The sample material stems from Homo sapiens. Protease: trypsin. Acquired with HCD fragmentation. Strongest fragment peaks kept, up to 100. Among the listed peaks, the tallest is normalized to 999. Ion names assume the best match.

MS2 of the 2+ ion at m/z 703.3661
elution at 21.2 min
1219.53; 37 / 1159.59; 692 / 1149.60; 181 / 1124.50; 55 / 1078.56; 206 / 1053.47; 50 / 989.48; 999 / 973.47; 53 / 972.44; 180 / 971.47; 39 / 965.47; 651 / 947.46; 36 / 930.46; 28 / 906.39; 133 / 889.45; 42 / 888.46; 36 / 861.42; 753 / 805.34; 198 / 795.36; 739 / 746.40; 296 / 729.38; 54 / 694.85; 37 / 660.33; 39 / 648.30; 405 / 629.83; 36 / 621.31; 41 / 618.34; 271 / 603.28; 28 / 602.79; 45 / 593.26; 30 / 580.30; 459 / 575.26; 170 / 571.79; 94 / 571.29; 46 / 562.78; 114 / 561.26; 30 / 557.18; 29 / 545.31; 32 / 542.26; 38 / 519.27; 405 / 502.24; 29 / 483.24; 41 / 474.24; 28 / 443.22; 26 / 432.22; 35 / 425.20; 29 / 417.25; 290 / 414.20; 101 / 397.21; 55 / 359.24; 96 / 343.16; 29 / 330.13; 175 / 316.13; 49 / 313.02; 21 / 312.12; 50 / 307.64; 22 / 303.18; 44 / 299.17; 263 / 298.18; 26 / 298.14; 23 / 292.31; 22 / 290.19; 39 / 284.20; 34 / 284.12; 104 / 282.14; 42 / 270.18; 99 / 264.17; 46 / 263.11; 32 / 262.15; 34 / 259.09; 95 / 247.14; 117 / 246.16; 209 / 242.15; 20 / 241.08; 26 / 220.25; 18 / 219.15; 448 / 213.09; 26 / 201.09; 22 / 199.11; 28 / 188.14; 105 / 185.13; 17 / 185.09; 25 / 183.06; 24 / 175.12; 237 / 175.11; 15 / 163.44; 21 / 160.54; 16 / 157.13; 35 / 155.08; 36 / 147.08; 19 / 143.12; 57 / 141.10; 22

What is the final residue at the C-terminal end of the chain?
Residue: arginine (R).

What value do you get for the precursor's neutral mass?
1404.718 Da = 2 × (m/z − 1.00728).

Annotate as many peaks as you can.
Imm-K(ac)	143.12
int(IA-CO)	157.13
y1+	175.12
int(IA)	185.13
a2+	219.15
y2+	246.16
b2+	247.14
int(VK[+42.0106])	270.18
int(K[+42.0106]Q)	299.17
int(DQV)	343.16
y3+	359.24
int(K[+42.0106]QD)	414.20
b3+	417.25
y4+	519.27
b4+	545.31
y9-H2O++	571.29
b9-H2O++	571.79
y9++	580.30
y5+	618.34
y10-NH3++	621.31
y10++	629.83
b5+	660.33
parent-NH3++	694.85
y6-NH3+	729.38
y6+	746.40
y7+	861.42
y8-H2O+	971.47
y8+	989.48
y9+	1159.59

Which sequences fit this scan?
FVK[+42.0106]QDQVC[+57.0215]IAR (99%)

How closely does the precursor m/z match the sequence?
The theoretical value, m/z 703.3665, yields a relative error of -0.5 ppm.

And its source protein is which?
Eukaryotic peptide chain release factor GTP-binding subunit ERF3B (GSPT2, Q8IYD1), residues 575 to 585; it is shared, with other genes numbering 1.

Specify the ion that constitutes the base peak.
The signal at m/z 989.48 is annotated y8+: the last 8 residues (QDQVCIAR), charge 1+.

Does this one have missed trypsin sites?
No missed sites.